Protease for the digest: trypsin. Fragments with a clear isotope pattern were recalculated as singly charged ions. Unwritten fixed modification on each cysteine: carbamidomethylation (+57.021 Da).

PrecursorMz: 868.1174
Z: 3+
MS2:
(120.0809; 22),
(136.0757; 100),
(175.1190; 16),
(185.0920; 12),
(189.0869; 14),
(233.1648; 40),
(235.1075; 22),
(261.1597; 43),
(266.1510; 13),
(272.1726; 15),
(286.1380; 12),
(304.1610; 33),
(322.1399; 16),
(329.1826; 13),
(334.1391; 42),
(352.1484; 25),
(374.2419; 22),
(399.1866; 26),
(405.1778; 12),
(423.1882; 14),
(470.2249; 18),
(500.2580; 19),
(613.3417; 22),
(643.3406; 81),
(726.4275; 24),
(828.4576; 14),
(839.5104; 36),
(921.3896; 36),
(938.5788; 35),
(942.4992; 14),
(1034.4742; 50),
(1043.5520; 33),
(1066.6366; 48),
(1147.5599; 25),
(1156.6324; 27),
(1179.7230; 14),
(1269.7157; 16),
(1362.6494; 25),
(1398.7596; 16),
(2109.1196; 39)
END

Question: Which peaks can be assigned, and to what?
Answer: Imm-Y at 136.08 | internal PS at 185.09 | b2 at 189.09 | internal YA at 235.11 | internal VDA at 286.14 | internal SYA at 322.14 | internal LTN at 329.18 | b3-H2O at 334.14 | b3 at 352.15 | y3 at 374.24 | internal PSVD at 399.19 | b4-H2O at 405.18 | b4 at 423.19 | internal PSVDA at 470.22 | y6 at 643.34 | y8 at 828.46 | y9 at 942.50 | y10 at 1043.55 | y11 at 1156.63 | y12 at 1269.72 | y13 at 1398.76 | y20 at 2109.12

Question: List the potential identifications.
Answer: TSYAAPSVDALQEILTNGKPGDNLK [0.99]

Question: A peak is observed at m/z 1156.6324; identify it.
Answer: m/z 1156.6324 corresponds to y11, i.e. the last 11 residues (LTNGKPGDNLK), charge 1+.

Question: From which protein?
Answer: Ribosome quality control complex subunit NEMF homolog (LOC118275399, A0A9R0DDC7, Spodoptera frugiperda), residues 158 to 182 (other genes whose proteins hold it: 1).

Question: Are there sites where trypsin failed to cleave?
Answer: No missed cleavages.